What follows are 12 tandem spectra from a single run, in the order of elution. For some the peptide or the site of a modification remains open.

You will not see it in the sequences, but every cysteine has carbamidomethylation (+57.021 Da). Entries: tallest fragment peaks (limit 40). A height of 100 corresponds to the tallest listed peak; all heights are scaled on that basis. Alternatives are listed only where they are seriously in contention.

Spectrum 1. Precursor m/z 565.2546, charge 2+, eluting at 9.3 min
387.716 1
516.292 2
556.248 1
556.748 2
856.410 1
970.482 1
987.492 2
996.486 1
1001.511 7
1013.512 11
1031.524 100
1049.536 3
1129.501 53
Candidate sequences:
* TSS(+79.97)RESLNR: doubtful
* TS(+79.97)SRESLNR: doubtful
* T(+79.97)SSRESLNR: doubtful
The peaks do not settle the modification site.
Ion assignments for the leading candidate:
y6++ 387.716
precursor-H2O++ 556.248
precursor-NH3++ 556.748
precursor+ 1129.501

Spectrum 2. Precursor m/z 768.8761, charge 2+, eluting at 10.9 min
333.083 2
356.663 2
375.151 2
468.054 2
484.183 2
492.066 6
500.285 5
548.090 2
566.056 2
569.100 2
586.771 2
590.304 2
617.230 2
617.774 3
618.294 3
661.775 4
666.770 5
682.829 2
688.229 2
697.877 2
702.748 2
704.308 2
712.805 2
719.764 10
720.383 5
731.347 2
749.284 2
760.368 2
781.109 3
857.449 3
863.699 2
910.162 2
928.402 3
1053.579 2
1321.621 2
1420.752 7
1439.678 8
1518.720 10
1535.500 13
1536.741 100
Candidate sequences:
* SKTS(+79.97)PVTQQPQQK: leaning
* SKT(+79.97)SPVTQQPQQK: doubtful
The peaks do not settle the modification site.
From protein: Exonuclease 3'-5' domain-containing protein 2 (EXD2, Q9NVH0)
Ion assignments for the leading candidate:
b4+ 484.183
y4+ 500.285
precursor-NH3++ 760.368
y7+ 857.449
y9+ 1053.579
y11+ 1321.621
precursor+ 1536.741

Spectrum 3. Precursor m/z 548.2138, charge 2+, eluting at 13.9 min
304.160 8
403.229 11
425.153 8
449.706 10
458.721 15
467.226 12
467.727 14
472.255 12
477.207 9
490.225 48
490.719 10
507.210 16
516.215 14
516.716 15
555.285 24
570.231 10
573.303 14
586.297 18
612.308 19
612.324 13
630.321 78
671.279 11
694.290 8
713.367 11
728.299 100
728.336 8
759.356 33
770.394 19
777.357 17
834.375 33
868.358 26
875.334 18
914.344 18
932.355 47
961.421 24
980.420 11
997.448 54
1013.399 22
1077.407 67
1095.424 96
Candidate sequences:
* YGM(+15.99)GTS(+79.97)VER: confident
From protein: Pyruvate dehydrogenase E1 component subunit alpha, somatic form, mitochondrial (PDHA1, P08559)
Ion assignments:
y2+ 304.160
y3+ 403.229
b4+ 425.153
y4-H3PO4+ 472.255
precursor-CH4SO++ 516.215
precursor-CH4SO++ iso1 516.716
y4+ 570.231
y5-H3PO4+ 573.303
y6-H3PO4+ 630.321
y5+ 671.279
b7-H3PO4+ 694.290
y6+ 728.299
y7-H3PO4+ 777.357
y8-H3PO4+ 834.375
y8-CH4SO+ 868.358
y7+ 875.334
y8-H2O+ 914.344
y8+ 932.355
precursor+ 1095.424

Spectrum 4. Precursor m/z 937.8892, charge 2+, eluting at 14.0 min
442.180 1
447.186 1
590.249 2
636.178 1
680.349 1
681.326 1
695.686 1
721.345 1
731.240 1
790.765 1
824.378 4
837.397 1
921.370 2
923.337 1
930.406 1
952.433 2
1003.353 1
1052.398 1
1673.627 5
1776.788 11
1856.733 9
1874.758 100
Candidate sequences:
* LSSSMY(+79.97)SSQGSSGSSQSK: tentative
* LSSS(+79.97)MYSSQGSSGSSQSK: doubtful
The peaks do not settle the modification site.
Ion assignments for the leading candidate:
b6-H2O+ 731.240
y9+ 824.378
b8+ 923.337
y10+ 952.433
precursor+ 1874.758

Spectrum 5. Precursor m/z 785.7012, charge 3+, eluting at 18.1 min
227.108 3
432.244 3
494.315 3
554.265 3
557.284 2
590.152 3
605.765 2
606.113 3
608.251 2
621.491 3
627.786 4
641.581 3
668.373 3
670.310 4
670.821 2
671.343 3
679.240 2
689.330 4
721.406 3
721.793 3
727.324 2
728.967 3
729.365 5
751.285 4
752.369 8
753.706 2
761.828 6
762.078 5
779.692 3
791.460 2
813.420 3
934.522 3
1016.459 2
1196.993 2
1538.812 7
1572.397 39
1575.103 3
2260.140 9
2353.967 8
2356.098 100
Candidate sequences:
* T(+79.97)RS(+79.97)PKSPTPVKPTEPCTPSK: tentative
* TRS(+79.97)PKS(+79.97)PTPVKPTEPCTPSK: doubtful
* T(+79.97)RSPKS(+79.97)PTPVKPTEPCTPSK: doubtful
* TRS(+79.97)PKSPT(+79.97)PVKPTEPCTPSK: doubtful
The peaks do not settle the modification site.
Ion assignments for the leading candidate:
y4+ 432.244
b10-H3PO4++ 557.284
b11++ 670.310
y6+ 689.330
precursor-H2O+++ 779.692
y15++ 813.420
y9+ 1016.459
y14+ 1538.812

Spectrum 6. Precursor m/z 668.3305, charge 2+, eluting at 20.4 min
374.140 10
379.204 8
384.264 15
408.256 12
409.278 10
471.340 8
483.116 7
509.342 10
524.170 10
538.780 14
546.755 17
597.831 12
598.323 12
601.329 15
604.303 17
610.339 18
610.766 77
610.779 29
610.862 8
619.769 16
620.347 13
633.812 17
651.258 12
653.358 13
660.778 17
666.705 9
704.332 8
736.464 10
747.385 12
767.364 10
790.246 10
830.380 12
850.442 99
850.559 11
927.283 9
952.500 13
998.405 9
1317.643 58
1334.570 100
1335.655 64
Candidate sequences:
* ENELPTT(+79.97)PVKK: tentative
* ENELPT(+79.97)TPVKK: doubtful
The peaks do not settle the modification site.
Ion assignments for the leading candidate:
b7-H3PO4+ 767.364
y7+ 850.442
precursor+ 1335.655

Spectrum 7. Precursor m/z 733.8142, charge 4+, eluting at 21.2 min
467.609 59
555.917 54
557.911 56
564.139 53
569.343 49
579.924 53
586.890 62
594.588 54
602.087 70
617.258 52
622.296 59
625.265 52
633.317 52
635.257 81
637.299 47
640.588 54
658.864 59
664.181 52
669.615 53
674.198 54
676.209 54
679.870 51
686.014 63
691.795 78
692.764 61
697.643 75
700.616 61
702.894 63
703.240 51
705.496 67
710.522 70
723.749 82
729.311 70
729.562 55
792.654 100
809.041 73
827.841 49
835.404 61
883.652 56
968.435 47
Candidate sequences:
* S(+79.97)VEDVRPHHTDANNQSACFEAPDQK: doubtful
* SVEDVRPHHTDANNQS(+79.97)ACFEAPDQK: doubtful
The peaks do not settle the modification site.
Ion assignments for the leading candidate:
precursor-H2O++++ 729.311
precursor-NH3++++ 729.562

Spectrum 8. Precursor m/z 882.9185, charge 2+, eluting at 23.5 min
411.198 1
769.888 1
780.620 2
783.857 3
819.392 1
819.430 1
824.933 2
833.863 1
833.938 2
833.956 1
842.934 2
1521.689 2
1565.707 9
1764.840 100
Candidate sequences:
* KAPAGPSLEETSVSS(+79.97)PK: doubtful
* KAPAGPSLEETS(+79.97)VSSPK: doubtful
* KAPAGPSLEETSVS(+79.97)SPK: doubtful
* KAPAGPS(+79.97)LEETSVSSPK: doubtful
The peaks do not settle the modification site.
Ion assignments for the leading candidate:
y16-H3PO4++ 769.888
precursor-H3PO4++ 833.938
b15+ 1521.689
y15+ 1565.707
precursor+ 1764.840

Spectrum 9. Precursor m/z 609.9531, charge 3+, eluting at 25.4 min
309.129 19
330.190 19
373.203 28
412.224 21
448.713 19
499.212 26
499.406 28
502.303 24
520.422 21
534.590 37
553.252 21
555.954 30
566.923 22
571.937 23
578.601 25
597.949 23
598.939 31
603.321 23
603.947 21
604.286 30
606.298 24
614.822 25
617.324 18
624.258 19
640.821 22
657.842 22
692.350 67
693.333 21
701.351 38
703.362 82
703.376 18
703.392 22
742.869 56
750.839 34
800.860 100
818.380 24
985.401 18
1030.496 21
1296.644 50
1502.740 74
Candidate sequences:
* NLTSSS(+79.97)LNDISDKPEK: tentative
* NLTSS(+79.97)SLNDISDKPEK: doubtful
* NLTS(+79.97)SSLNDISDKPEK: doubtful
The peaks do not settle the modification site.
From protein: Electrogenic sodium bicarbonate cotransporter 1 (SLC4A4, Q9Y6R1)
Ion assignments for the leading candidate:
y3+ 373.203
y15+++ 571.937
precursor-H2O+++ 603.947
precursor-NH3+++ 604.286
y12-H3PO4++ 657.842
y13-H3PO4++ 701.351
y6+ 703.362
y14++ 800.860
y14-H3PO4+ 1502.740

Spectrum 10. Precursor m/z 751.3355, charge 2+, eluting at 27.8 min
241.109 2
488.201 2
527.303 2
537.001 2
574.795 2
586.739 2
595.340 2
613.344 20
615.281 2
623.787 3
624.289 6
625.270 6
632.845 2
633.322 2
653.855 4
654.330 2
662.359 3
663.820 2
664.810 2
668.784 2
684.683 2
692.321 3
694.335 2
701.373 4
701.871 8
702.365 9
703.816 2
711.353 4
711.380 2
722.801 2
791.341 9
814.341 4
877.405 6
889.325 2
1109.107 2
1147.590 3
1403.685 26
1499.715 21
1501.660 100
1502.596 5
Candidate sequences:
* SLSRT(+79.97)PS(+79.97)PPPFR: tentative
* SLS(+79.97)RTPS(+79.97)PPPFR: doubtful
* S(+79.97)LSRTPS(+79.97)PPPFR: doubtful
The peaks do not settle the modification site.
From protein: Arginine/serine-rich coiled-coil protein 2 (RSRC2, Q7L4I2)
Ion assignments for the leading candidate:
b5-H3PO4+ 527.303
y5+ 613.344
b11-H3PO4++ 615.281
b5+ 625.270
b7-H3PO4+ 791.341
y7+ 877.405
b7+ 889.325
precursor+ 1501.660

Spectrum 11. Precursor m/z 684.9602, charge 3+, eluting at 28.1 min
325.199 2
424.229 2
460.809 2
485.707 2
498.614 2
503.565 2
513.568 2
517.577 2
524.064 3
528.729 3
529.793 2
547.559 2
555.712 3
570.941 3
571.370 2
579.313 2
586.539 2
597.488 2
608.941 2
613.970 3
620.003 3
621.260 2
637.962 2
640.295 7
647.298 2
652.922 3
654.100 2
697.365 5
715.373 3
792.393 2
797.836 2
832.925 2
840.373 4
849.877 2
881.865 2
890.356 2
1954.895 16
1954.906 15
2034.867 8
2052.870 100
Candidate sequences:
* LDRS(+79.97)FLEDTT(+79.97)PARDEK: leaning
* LDRS(+79.97)FLEDT(+79.97)TPARDEK: doubtful
The peaks do not settle the modification site.
From protein: Rab-like protein 6 (RABL6, Q3YEC7)
Ion assignments for the leading candidate:
b8++ 528.729
y10++ 621.260
y6-H2O+ 697.365
y6+ 715.373
b14-H3PO4++ 840.373
precursor+ 2052.870

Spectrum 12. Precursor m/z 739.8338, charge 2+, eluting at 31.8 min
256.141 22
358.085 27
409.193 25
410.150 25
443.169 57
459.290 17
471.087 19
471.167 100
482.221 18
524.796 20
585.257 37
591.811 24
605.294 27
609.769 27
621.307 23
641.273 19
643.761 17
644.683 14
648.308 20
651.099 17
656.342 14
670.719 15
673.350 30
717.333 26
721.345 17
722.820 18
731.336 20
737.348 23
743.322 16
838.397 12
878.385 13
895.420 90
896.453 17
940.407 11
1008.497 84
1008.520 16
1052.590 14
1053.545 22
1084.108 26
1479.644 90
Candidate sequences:
* Y(+79.97)NILGTNTIM(+15.99)DK: fairly confident
From protein: Heterogeneous nuclear ribonucleoprotein U (HNRNPU, Q00839)
Ion assignments:
b2+ 358.085
a3+ 443.169
b3+ 471.167
y5-H2O+ 605.294
b5+ 641.273
y6-CH4SO+ 673.350
y6+ 737.348
y7+ 838.397
y8-NH3+ 878.385
y8+ 895.420
y9+ 1008.497

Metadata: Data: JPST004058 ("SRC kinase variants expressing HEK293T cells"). Sample origin: Homo sapiens. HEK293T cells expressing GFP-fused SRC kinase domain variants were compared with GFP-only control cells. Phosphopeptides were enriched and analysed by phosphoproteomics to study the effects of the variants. Recorded for this sample: strain: HEK293T; material: cell lysate; extract: TiO2 phosphopeptide enrichment. For digestion, trypsin was used.